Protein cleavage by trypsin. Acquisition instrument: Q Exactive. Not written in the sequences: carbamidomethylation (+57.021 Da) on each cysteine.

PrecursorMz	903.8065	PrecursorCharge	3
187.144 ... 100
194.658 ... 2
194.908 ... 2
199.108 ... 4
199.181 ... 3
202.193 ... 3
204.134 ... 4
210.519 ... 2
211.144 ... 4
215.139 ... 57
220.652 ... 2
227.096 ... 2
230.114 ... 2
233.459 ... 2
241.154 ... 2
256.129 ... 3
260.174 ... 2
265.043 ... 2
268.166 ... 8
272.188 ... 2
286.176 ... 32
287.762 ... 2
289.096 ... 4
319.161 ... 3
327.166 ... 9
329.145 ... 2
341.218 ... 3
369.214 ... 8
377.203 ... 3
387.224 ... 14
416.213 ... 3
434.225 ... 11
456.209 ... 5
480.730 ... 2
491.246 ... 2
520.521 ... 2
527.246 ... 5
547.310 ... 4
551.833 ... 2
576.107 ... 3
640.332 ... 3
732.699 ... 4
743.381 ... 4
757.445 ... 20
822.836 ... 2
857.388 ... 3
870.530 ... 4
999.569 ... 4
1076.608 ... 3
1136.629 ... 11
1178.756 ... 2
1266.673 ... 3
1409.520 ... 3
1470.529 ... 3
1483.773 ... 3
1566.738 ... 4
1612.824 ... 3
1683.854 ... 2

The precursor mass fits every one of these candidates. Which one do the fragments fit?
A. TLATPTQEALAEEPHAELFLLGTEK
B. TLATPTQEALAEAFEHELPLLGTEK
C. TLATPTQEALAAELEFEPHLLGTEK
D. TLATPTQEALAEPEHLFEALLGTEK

B
A count of matched b and y ions gives 9 for A, 13 for B, 8 for C and 9 for D.

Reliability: very high, 99%
Peak labels:
mz,ion
377.203,y3 +TEK
434.225,y4 +G
547.310,y5 +L
757.445,y7 +PL
870.530,y8 +L
999.569,y9 +E
1136.629,y10 +H
1483.773,y13 +AFE
1612.824,y14 +E
1683.854,y15 +A
215.139,b2 +TL
286.176,b3 +A
387.224,b4 +T
416.213,y4-H2O
268.166,b3-H2O
369.214,b4-H2O
187.144,a2
199.108,internal TP
211.144,internal LP
230.114,internal TQ
327.166,internal PTQ
329.145,internal QEA
456.209,internal PTQE
527.246,internal PTQEA
640.332,internal PTQEAL